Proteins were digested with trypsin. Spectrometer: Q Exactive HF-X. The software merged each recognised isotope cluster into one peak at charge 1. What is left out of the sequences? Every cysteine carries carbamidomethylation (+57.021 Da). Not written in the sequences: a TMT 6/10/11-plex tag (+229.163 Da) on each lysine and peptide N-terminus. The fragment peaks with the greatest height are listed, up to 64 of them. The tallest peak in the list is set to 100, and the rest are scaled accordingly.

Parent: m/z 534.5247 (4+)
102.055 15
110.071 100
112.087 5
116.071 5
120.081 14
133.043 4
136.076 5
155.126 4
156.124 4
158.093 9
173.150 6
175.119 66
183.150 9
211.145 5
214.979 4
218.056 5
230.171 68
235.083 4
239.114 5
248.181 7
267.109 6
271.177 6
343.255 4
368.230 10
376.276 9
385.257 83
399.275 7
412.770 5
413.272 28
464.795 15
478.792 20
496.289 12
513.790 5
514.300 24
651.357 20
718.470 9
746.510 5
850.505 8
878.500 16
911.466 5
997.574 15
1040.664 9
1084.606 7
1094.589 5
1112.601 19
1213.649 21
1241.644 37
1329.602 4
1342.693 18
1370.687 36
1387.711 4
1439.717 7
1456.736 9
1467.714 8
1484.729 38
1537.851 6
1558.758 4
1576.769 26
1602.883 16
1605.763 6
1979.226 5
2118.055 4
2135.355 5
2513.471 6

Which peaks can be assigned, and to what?
imm E at 102.055 | imm H at 110.071 | imm R-NH3 at 112.087 | imm F at 120.081 | imm C(cam) at 133.043 | y1-NH3+ at 158.093 | y1+ at 175.119 | PL-CO internal at 183.150 | PL internal at 211.145 | intact tag at 230.171 | HE-CO internal at 239.114 | HE internal at 267.109 | y2-NH3+ at 271.177 | y3-NH3+ at 368.230 | y3+ at 385.257 | y4-H2O+ at 496.289 | y4+ at 514.300 | y5+ at 651.357 | b2+ at 718.470 | a3+ at 850.505 | b3+ at 878.500 | a5+ at 1084.606 | b5-H2O+ at 1094.589 | b5+ at 1112.601 | a6+ at 1213.649 | b6+ at 1241.644 | a7+ at 1342.693 | b7+ at 1370.687 | a8+ at 1456.736 | b8-NH3+ at 1467.714 | b8+ at 1484.729

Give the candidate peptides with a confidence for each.
MKCFSEENHEPLR, probability 99%